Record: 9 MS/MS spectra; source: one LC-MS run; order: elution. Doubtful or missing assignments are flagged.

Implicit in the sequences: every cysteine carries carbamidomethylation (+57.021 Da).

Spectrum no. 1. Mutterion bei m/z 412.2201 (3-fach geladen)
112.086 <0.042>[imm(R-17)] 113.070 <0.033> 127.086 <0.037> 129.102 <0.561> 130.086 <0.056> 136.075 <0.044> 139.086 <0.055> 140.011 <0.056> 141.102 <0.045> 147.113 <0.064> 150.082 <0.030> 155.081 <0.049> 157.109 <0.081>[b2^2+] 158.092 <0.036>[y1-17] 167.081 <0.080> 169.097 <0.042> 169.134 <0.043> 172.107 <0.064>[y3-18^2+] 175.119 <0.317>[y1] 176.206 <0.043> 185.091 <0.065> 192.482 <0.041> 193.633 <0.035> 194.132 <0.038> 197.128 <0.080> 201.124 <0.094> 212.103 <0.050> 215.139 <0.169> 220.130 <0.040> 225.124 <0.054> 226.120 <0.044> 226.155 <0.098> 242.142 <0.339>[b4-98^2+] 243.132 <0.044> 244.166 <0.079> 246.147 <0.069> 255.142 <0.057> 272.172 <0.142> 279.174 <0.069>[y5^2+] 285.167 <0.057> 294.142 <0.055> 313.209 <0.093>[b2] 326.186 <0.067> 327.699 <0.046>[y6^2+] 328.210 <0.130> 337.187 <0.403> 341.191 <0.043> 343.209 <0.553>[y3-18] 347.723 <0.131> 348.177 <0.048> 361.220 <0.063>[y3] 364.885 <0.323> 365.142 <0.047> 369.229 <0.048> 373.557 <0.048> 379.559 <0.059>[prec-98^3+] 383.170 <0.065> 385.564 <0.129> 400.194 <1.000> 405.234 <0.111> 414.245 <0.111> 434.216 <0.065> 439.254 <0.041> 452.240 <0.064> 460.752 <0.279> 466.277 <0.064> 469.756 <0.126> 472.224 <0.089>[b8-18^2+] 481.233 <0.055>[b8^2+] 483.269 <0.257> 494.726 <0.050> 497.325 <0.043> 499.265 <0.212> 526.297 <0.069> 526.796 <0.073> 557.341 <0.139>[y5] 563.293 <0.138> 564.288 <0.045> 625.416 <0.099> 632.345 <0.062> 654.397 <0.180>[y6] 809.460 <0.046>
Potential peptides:
  RRTS[+79.9663]PPVSVR: 0.90
  RRT[+79.9663]SPPVSVR: 0.10
Too few site-determining ions to place the modification firmly.

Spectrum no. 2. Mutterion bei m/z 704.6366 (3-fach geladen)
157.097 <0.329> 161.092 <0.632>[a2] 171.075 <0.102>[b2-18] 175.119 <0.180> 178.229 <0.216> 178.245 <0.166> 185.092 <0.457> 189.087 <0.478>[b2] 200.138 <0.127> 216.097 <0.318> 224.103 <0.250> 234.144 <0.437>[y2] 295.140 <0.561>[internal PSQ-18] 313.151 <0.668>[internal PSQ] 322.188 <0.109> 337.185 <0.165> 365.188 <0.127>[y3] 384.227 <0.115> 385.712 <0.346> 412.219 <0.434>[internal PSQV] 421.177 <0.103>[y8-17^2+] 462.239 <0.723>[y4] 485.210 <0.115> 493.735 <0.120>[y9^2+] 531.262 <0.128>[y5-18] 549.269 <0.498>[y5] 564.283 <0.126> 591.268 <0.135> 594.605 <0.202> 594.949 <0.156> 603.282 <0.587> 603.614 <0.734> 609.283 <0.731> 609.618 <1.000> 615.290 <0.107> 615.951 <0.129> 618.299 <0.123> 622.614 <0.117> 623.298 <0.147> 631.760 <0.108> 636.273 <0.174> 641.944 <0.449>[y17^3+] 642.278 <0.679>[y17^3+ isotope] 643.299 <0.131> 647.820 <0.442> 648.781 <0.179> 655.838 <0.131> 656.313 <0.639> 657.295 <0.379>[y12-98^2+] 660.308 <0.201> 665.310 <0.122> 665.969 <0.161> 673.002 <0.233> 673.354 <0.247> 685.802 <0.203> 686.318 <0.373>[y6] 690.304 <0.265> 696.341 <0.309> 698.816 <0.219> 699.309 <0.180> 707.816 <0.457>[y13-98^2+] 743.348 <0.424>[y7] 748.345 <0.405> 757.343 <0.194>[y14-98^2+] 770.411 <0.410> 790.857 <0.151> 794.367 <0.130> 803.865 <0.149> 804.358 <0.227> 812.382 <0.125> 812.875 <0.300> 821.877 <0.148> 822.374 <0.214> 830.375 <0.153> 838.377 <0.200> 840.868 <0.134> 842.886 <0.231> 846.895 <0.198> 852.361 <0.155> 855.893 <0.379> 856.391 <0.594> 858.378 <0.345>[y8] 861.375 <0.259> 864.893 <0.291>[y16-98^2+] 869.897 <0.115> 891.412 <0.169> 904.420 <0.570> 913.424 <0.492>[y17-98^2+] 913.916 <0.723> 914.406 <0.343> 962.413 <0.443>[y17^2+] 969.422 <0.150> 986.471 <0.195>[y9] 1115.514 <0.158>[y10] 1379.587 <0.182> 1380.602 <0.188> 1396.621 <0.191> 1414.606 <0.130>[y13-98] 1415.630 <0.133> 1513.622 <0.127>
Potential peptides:
  STPSQVTS[+79.9663]EEKDGHSPMSK: 0.90
  STPSQVT[+79.9663]SEEKDGHSPMSK: 0.10
Too few site-determining ions to place the modification firmly.

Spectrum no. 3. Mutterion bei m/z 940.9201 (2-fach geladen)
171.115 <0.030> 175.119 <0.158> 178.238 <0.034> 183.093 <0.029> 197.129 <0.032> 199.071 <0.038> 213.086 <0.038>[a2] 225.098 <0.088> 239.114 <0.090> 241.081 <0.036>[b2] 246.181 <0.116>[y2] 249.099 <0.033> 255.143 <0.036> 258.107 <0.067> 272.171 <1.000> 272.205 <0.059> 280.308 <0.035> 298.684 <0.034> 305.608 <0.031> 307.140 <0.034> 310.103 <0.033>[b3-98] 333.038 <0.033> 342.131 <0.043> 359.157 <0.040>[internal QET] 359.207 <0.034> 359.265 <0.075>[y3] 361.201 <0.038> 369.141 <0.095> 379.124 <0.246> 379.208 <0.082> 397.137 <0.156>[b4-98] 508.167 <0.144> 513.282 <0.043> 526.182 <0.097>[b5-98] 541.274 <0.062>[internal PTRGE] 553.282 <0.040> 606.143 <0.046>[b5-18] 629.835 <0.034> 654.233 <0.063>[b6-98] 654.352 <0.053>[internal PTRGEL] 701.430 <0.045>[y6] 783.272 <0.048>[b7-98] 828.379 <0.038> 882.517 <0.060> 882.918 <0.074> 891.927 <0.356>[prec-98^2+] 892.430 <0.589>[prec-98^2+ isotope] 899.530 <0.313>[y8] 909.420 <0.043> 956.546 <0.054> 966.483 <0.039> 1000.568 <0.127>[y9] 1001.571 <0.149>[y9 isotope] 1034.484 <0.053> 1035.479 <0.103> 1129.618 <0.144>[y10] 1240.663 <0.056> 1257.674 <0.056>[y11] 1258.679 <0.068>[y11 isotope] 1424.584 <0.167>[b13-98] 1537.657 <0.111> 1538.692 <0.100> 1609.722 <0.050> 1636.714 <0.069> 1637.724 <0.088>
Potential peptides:
  [-17.0265]-QES[+79.9663]SEQETPTRGELVK: 0.60
  [-17.0265]-QESS[+79.9663]EQETPTRGELVK: 0.40
Too few site-determining ions to place the modification firmly.

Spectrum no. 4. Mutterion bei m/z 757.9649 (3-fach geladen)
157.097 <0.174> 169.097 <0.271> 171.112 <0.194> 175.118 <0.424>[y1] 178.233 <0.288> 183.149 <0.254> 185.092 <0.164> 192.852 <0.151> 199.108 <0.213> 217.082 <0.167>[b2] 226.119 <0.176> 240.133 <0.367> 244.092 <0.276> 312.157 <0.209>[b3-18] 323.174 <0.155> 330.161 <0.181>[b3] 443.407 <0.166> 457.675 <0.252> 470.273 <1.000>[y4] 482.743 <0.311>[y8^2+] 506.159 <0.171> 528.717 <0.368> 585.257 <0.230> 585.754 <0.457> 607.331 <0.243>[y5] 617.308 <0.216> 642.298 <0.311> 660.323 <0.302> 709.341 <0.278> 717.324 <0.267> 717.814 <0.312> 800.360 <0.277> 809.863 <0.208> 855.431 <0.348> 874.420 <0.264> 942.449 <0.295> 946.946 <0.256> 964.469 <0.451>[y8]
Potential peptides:
  ESLEPS[+79.9663]SMEAS[+79.9663]PEMHPPTR: 0.45
  ESLEPSS[+79.9663]MEAS[+79.9663]PEMHPPTR: 0.30
  ESLEPS[+79.9663]S[+79.9663]MEASPEMHPPTR: 0.10
Too few site-determining ions to place the modification firmly.

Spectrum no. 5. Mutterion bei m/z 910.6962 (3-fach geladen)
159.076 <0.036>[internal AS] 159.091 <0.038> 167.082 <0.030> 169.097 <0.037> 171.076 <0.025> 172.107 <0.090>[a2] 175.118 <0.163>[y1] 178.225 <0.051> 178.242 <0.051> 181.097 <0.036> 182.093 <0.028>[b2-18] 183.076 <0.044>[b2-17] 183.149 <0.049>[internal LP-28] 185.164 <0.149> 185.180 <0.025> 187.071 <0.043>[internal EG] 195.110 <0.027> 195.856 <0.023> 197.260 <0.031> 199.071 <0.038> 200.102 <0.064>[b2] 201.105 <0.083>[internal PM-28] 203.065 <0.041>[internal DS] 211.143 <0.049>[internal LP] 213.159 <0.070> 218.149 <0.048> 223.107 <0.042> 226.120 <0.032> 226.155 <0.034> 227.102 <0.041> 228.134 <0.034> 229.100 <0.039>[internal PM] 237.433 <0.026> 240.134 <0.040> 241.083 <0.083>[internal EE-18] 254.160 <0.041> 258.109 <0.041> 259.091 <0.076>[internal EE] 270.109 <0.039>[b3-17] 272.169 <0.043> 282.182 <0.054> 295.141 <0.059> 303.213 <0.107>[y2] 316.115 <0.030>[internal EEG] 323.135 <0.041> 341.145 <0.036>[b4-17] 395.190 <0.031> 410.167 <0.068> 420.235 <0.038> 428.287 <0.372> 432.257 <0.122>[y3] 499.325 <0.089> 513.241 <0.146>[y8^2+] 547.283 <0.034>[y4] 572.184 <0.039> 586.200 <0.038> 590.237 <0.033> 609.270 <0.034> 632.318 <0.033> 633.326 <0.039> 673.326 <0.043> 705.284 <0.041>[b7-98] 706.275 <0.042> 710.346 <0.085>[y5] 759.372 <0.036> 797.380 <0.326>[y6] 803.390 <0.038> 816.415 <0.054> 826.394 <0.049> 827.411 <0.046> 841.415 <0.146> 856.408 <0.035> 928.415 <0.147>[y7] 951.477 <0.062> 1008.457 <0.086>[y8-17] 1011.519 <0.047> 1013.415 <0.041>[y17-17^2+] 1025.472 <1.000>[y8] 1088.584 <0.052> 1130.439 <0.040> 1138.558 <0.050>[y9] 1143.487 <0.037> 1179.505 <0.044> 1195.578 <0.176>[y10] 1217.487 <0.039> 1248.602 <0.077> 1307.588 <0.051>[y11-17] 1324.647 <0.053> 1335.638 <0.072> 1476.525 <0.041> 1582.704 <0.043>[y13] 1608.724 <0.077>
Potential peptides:
  QASAS[+79.9663]YDSEEEEEGLPMSYDEKR: 0.60
  QASASYDS[+79.9663]EEEEEGLPMSYDEKR: 0.35
Too few site-determining ions to place the modification firmly.

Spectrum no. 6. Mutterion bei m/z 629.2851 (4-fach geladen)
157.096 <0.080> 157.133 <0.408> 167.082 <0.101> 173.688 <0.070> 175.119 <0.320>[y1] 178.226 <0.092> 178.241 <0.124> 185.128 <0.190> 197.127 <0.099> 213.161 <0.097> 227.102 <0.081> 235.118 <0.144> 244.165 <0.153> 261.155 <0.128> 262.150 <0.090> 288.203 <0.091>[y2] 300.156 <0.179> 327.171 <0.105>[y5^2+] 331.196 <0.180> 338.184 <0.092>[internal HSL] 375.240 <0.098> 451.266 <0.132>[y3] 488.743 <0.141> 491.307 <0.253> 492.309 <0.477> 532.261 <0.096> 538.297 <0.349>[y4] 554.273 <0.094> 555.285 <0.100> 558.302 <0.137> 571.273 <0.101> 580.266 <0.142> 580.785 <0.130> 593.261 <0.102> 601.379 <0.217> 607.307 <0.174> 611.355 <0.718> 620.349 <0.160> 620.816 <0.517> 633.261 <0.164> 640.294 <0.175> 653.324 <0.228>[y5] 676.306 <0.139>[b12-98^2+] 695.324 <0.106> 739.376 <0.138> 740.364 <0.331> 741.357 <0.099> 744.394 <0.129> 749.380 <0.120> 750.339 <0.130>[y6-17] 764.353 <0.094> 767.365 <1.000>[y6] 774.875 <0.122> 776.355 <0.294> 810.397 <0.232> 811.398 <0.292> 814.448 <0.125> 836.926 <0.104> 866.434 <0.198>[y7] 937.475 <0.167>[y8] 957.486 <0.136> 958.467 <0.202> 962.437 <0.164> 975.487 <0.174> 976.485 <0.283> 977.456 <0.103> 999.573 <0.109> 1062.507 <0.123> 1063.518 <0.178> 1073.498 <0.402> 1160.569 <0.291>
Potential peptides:
  CPSDPYKHSLPS[+79.9663]QAVNDSYLR: 0.35
  CPSDPYKHS[+79.9663]LPSQAVNDSYLR: 0.35
  CPS[+79.9663]DPYKHSLPSQAVNDSYLR: 0.20
  CPSDPY[+79.9663]KHSLPSQAVNDSYLR: 0.10
Too few site-determining ions to place the modification firmly.

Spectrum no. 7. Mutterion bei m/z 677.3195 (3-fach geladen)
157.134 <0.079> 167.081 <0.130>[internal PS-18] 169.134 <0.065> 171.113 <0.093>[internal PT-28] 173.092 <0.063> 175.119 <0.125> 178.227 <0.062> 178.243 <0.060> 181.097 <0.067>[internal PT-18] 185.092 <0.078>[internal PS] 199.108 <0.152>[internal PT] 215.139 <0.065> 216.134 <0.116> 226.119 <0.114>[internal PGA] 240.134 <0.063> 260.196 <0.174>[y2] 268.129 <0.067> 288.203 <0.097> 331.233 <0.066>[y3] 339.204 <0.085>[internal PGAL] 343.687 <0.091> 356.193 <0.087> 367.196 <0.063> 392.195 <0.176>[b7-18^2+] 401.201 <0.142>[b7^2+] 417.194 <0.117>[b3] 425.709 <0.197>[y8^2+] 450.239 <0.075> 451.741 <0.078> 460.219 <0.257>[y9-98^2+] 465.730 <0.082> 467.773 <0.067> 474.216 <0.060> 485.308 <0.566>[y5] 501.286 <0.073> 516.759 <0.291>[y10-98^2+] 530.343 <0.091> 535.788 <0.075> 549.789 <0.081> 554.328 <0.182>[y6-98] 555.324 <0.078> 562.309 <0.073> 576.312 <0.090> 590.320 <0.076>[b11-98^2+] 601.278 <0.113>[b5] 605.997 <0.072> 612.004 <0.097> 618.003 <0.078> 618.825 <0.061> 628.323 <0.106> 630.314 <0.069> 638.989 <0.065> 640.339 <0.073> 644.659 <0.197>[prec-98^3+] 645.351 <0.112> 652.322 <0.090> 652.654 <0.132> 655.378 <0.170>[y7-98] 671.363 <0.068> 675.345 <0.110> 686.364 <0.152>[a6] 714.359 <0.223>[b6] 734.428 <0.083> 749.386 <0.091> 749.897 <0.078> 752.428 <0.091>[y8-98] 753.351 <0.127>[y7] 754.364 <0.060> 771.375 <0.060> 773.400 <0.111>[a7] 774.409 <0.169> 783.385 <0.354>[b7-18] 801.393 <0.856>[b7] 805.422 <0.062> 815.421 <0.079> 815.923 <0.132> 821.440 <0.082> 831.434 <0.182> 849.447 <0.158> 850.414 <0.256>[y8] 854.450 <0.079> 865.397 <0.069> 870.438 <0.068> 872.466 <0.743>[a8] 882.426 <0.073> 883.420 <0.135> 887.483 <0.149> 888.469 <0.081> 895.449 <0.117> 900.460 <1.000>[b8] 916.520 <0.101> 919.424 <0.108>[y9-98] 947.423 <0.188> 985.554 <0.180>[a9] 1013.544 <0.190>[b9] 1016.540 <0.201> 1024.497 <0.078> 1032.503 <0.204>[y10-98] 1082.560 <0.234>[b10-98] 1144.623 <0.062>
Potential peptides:
  MERPSISVIS[+79.9663]PTS[+79.9663]PGALK: 0.95

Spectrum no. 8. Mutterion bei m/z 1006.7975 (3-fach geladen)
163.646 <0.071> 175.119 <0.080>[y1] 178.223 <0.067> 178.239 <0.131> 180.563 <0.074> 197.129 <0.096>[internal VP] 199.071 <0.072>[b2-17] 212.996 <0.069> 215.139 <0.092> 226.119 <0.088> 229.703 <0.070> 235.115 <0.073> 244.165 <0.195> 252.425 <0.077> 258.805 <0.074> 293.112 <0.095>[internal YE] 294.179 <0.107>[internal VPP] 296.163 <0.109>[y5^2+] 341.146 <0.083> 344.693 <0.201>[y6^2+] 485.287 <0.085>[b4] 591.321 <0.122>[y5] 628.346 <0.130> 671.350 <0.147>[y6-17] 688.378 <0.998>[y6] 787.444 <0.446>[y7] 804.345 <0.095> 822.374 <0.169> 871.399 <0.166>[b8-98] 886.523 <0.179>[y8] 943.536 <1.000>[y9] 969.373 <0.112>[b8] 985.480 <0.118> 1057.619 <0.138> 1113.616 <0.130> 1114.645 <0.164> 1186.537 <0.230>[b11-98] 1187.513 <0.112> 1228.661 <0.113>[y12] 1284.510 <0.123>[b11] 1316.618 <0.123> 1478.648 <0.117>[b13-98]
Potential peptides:
  SQRIS[+79.9663]DSDISDYEVDDGIGVVPPVGYR: 0.55
  SQRISDS[+79.9663]DISDYEVDDGIGVVPPVGYR: 0.25
  S[+79.9663]QRISDSDISDYEVDDGIGVVPPVGYR: 0.05
Too few site-determining ions to place the modification firmly.

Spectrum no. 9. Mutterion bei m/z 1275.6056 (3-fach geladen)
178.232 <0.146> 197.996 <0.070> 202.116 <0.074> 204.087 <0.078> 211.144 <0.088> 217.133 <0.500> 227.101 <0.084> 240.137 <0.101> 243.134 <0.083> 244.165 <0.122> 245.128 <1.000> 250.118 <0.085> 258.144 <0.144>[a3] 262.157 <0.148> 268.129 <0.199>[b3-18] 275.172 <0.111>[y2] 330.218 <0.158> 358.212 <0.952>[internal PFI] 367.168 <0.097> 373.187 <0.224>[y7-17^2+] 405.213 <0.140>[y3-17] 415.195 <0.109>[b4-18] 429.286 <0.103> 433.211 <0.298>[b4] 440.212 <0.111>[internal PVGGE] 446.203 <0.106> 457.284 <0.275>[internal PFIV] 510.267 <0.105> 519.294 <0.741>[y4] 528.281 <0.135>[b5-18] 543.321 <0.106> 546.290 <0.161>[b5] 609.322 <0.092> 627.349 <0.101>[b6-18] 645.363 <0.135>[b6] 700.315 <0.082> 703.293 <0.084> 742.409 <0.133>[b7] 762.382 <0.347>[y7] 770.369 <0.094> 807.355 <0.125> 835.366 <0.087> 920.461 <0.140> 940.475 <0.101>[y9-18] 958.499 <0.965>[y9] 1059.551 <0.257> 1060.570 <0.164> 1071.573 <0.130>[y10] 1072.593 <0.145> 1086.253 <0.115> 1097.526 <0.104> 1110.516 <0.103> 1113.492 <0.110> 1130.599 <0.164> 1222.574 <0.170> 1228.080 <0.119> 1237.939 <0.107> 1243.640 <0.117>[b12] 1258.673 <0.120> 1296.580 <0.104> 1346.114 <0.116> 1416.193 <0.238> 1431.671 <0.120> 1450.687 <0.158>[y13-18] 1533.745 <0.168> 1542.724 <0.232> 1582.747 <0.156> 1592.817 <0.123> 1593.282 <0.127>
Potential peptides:
  STPFIVPSSPTEQGGRKDEPMDMS[+79.9663]VIPVGGEPFQK: 0.60
  STPFIVPSS[+79.9663]PTEQGGRKDEPMDMSVIPVGGEPFQK: 0.20
  STPFIVPS[+79.9663]SPTEQGGRKDEPMDMSVIPVGGEPFQK: 0.05
Too few site-determining ions to place the modification firmly.

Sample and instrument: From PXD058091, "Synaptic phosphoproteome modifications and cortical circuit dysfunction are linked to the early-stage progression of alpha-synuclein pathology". The sample under study is from Mus musculus. Mice were injected in the cortex or striatum with mouse alpha-synuclein preformed fibrils (PFFs) or monomeric alpha-synuclein as control to model early synucleinopathy. Phosphoproteomics of sensorimotor cortex homogenates 3 months post-injection compares PFF- versus monomer-injected animals for each injection site. Recorded for this sample: strain: C57; material: sensorimotor cortex homogenate; treatment: alpha-synuclein preformed fibrils; time: 3 months post-injection; extract: phosphopeptide enrichment (PolyMAC). Peptides were produced with trypsin as the protease. Acquired on Orbitrap Fusion Lumos with HCD.